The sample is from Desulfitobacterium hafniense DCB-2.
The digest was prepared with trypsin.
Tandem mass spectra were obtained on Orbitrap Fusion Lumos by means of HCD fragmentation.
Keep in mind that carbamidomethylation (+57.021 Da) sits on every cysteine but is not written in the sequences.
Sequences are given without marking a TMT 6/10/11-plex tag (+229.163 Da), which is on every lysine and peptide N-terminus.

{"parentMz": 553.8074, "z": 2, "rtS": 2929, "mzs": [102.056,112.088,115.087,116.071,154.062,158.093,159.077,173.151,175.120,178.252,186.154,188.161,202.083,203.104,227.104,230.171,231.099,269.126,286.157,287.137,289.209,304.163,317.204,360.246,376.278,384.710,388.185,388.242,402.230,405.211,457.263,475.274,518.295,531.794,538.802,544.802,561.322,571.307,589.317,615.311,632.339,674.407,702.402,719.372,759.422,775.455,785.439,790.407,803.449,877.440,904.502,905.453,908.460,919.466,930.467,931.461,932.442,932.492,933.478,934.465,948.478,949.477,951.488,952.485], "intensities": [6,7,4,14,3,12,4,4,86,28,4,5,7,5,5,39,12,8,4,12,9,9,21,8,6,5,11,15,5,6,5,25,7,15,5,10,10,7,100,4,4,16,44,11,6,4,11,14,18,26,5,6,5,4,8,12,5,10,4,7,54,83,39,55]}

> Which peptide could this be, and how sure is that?
SASNLTER
Probability correct: 99%

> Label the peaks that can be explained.
175.120 is y1, 304.163 is y2, 405.211 is y3, 518.295 is y4, 632.339 is y5, 719.372 is y6, 790.407 is y7, 317.204 is b1, 388.242 is b2, 475.274 is b3, 589.317 is b4, 702.402 is b5, 803.449 is b6, 932.492 is b7, 158.093 is y1-NH3, 287.137 is y2-NH3, 388.185 is y3-NH3, 615.311 is y5-NH3, 457.263 is b3-H2O, 571.307 is b4-H2O, 785.439 is b6-H2O, 289.209 is a1, 360.246 is a2, 561.322 is a4, 674.407 is a5, 775.455 is a6, 904.502 is a7, 544.802 is precursor-H2O++, 159.077 is int(AS), 202.083 is int(SN), 203.104 is int(TE-CO), 231.099 is int(TE), 102.056 is imm. E, 112.088 is imm. R-NH3, 230.171 is whole tag

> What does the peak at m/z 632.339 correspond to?
The m/z 632.339 peak is y5, meaning the last 5 residues (NLTER), charge 1+.

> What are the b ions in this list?
b1, b2, b3, b4, b5, b6 and b7.